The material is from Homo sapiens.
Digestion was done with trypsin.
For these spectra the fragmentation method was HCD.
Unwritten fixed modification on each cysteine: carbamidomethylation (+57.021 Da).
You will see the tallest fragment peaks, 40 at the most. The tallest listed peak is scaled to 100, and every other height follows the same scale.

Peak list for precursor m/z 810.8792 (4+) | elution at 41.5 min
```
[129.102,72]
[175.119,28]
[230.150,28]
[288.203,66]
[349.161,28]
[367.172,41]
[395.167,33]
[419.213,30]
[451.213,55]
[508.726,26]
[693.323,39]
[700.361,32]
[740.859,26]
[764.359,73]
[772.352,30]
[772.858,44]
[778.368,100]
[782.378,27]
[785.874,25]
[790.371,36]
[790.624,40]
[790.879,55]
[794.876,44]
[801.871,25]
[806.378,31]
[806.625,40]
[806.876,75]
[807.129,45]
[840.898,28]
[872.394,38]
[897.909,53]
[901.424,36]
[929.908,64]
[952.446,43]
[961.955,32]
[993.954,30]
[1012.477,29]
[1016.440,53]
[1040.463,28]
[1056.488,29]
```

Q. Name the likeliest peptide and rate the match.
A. EAGHGTTKEEITKDAEGLDEIDHAEM(ox)ELR - 99%

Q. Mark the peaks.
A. 175.119 y1, 288.203 y2, 693.323 y5, 764.359 y6, 901.424 y7, 451.213 y7++, 1016.440 y8, 508.726 y8++, 772.352 y13++, 872.394 y15++, 929.908 y16++, 993.954 y17++, 395.167 b4, 782.378 b8, 1040.463 b10, 1056.488 b20++, 700.361 y6-CH4SO, 419.213 y7-CH4SO++, 952.446 y8-CH4SO, 897.909 y16-CH4SO++, 961.955 y17-CH4SO++, 367.172 a4, 794.876 prec-CH4SO++++, 806.378 prec-H2O++++, 806.625 prec-NH3++++, 230.150 internal TK, 772.858 y13++ 13C, 806.876 prec-NH3++++ 13C, 807.129 prec-NH3++++ 13C2